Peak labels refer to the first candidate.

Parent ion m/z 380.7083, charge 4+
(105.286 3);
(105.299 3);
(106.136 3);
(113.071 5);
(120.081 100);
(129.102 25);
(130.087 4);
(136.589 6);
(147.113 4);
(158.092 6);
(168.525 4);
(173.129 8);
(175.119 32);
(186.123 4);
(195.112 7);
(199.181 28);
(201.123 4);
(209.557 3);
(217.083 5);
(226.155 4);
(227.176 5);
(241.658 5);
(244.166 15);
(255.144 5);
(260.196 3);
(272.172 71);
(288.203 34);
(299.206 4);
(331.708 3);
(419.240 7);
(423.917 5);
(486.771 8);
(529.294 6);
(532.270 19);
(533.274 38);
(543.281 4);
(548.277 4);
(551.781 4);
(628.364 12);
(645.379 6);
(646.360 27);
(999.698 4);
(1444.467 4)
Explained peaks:
120.081	Imm-F
136.589	y2(2+)
158.092	y1-NH3
175.119	y1
186.123	b2
217.083	internal-TD
255.144	y2-NH3
272.172	y2
299.206	b3
419.240	y3
486.771	b9(2+)
529.294	b5
548.277	y4
551.781	y9-H2O(2+)
628.364	b6
Match: KGLTEVKTDEFPR (prob. 0.99)
Elemental formula: C67H110N18O22
Calculated mass: 1518.8042 Da
Intensity explained: 50%
Bonds covered: 8 of 12
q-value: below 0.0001
Precursor neutral mass: 1518.804 Da
Order not shown by the fragments: K1-G2, T4-E5, K7-D9

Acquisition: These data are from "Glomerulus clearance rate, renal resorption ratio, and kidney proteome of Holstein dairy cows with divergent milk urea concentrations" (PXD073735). The sample material stems from Bos taurus. The sample: strain: German Holstein; material: kidney cortex and medulla; medium: total mixed ration, 15% crude protein. The protease here was trypsin. Acquired on Q Exactive HF.